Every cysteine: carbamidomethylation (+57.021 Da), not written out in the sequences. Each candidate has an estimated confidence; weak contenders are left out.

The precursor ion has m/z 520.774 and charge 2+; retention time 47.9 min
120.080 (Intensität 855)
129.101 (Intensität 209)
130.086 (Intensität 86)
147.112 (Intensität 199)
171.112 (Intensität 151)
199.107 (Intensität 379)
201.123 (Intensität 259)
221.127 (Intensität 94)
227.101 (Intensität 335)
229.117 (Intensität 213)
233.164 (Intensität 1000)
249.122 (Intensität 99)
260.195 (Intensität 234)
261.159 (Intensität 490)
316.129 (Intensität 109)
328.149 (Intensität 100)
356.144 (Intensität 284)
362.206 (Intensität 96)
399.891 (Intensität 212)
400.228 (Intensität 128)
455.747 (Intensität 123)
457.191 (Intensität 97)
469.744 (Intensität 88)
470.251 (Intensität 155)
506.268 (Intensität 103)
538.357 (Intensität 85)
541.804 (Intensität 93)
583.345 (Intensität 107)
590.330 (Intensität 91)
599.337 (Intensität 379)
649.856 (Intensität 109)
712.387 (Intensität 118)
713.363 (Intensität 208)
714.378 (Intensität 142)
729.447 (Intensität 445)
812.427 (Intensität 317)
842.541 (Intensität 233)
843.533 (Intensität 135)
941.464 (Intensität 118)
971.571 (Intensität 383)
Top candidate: VEVYDIFR (good, 90%)
Mods: none
Theoretical neutral mass: 1039.5338 Da
Intensity explained: 22%
Cleavages seen: 3 of 7
Species: Caenorhabditis elegans
Ion assignments: 120.080 F immonium, 812.427 y6, 201.123 a2, 229.117 b2, 713.363 y5, 941.464 y7

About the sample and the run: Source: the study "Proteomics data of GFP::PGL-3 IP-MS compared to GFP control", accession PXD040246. Sample from Caenorhabditis elegans. The sample: material: embryos; treatment: heat stress (26 °C); extract: GFP-Trap immunoprecipitation. The proteins were cleaved with trypsin. Acquisition details: instrument Orbitrap Exploris 480, fragmentation HCD.